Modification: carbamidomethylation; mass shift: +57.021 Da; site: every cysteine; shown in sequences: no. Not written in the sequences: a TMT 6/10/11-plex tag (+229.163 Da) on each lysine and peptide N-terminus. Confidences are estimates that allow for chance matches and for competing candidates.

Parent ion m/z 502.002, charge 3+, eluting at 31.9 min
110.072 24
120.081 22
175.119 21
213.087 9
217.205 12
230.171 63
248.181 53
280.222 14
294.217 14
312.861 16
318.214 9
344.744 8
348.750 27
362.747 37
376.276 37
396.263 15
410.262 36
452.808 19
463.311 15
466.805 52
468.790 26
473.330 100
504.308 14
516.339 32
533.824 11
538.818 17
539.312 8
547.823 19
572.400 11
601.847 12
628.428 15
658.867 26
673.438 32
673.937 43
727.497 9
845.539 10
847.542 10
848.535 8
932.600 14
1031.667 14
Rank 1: KTMLVPK 99%
Calculated monoisotopic mass: 1502.9827 Da | Intensity explained: 41% | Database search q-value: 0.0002 | Source protein: Glycoprotein hormones alpha chain (Cga, P11962) | Position in protein: 73-79 | Protein's organism: Rattus norvegicus | Precursor neutral mass: 1502.984 Da | Residues the ladder does not order: none
Ions assigned: 473.330 = y2, 230.171 = cleaved tag, 466.805 = b4++, 376.276 = y1, 410.262 = b3++, 516.339 = b5++, 294.217 = b1++, 1031.667 = b5, 932.600 = b4, 572.400 = y3, 344.744 = b2++

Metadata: The sample comes from Rattus norvegicus. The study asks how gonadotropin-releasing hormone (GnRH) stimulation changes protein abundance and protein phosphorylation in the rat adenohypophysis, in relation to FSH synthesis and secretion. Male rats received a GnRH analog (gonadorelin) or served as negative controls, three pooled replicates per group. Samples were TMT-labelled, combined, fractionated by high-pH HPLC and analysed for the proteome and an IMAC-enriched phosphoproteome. Experimental condition: material: adenohypophysis; multiplexed conditions: negative control and GnRH (gonadorelin) treated. Cleavage enzyme: trypsin. Measured on Q Exactive HF (HCD).